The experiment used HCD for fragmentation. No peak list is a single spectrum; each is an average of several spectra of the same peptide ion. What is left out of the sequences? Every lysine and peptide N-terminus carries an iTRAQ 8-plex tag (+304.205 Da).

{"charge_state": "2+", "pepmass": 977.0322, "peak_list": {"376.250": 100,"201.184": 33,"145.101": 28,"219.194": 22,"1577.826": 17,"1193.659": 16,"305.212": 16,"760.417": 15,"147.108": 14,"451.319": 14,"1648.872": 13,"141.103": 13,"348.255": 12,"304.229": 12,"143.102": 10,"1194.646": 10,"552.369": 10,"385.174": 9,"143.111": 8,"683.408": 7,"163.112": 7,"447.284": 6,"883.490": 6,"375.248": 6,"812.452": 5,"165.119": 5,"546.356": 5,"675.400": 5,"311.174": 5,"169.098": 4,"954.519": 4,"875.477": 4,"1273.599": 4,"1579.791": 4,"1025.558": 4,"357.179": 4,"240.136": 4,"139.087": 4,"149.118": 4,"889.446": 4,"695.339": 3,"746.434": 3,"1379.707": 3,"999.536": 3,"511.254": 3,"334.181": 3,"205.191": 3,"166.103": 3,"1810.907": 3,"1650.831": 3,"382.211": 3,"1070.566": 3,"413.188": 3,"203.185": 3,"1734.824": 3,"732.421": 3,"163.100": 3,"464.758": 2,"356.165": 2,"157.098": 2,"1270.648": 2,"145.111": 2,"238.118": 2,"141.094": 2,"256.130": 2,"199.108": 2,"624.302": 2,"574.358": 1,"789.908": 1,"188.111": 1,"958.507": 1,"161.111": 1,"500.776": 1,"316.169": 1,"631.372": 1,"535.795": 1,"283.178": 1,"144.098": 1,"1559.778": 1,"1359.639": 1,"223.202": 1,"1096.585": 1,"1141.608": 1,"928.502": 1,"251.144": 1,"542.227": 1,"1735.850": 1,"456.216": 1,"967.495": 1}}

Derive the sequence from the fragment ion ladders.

In neutral form, the 2+ precursor at m/z 977.0322 has a mass of 1952.050 Da.

y series read C-terminus first; origin at water plus a proton (19.018):
y1 451.319: +432.301 = K(+304.21)
y2 552.369: +101.050 = T
y3 683.408: +131.039 = M
y4 812.452: +129.044 = E
y5 883.490: +71.038 = A
y6 954.519: +71.029 = A
y7 1025.558: +71.039 = A
y8 1096.585: +71.027 = A
y? 1379.707: +283.122 = a gap that may be P + W (this step gives no order)
y? 1577.826: +198.119 = a gap that may be P + T, or V + V (this step gives no order)
From the final y ion to the whole peptide (MH+): 375.23 = A with the terminal +304.21

For the b series, read from the N-terminus and start from a proton (1.007):
b1 376.250: +375.243 = A with the terminal +304.21
b3 574.358: +198.108 = a gap that may be P + T (this step gives no order)
b4 631.372: +57.014 = G
b5 760.417: +129.045 = E
b7 928.502: +168.085 = a gap that may be A + P (this step gives no order)
b8 999.536: +71.034 = A
b9 1070.566: +71.030 = A
b10 1141.608: +71.042 = A
b11 1270.648: +129.040 = E
The whole peptide (MH+ - H2O) lies 664.40 above the last b ion, matching an unresolved gap

Given the precursor mass, the b ion at 760.417 and the y ion at 1096.585 break bonds that are 97.06 apart: P

From these steps alone: A(198.108 Da)GEPAAAAEMTK.

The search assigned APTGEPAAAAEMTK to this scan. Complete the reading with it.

198.108: PT, 198.100 by calculation
Its calculated mass is 1952.050 Da, and the precursor gives 1952.050.

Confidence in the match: 0.99
Marked peaks: y1 at 451.319; y2 at 552.369; y3 at 683.408; y4 at 812.452; y5 at 883.490; y6 at 954.519; y7 at 1025.558; y8 at 1096.585; y9 at 1193.659; y11 at 1379.707; y13 at 1577.826; b1 at 376.250; b3 at 574.358; b4 at 631.372; b5 at 760.417; b7 at 928.502; b8 at 999.536; b9 at 1070.566; b10 at 1141.608; b11 at 1270.648; y13-H2O at 1559.778; a1 at 348.255; a3 at 546.356; a5 at 732.421; internal PA-CO at 141.103; internal PA at 169.098; internal PT at 199.108; internal PTG-H2O at 238.118; internal PAA at 240.136; internal PTG at 256.130; internal PAAA at 311.174; internal PAAAA at 382.211; internal PTGE at 385.174; internal PAAAAE at 511.254; tag ion at 305.212; y9 isotope at 1194.646